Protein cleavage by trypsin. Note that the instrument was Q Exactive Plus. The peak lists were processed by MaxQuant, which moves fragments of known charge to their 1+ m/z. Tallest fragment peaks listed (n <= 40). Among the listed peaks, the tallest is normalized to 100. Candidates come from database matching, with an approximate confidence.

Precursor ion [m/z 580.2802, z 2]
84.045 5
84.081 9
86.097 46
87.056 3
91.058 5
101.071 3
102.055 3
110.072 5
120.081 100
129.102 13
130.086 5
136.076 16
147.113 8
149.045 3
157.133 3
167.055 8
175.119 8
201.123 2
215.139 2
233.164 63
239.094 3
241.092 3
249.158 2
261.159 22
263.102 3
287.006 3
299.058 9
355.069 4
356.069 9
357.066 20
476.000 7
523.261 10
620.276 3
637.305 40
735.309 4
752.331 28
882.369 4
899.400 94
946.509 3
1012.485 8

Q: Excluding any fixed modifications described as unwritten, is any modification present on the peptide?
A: No modification to report.

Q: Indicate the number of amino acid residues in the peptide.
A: A total of 9 residues.

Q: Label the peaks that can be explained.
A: y1 +R 175.119; y6 752.331; y7 +F 899.400; y8 +L 1012.485; b2 +FL 261.159; y6-NH3 735.309; y7-NH3 882.369; b5-NH3 620.276; a2 233.164; int. FD 263.102; immonium Q-NH3 84.045; immonium L/I 86.097; immonium N 87.056; immonium Q 101.071; immonium F 120.081; immonium Y 136.076

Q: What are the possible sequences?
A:
1. FLFDNGYQR (99%)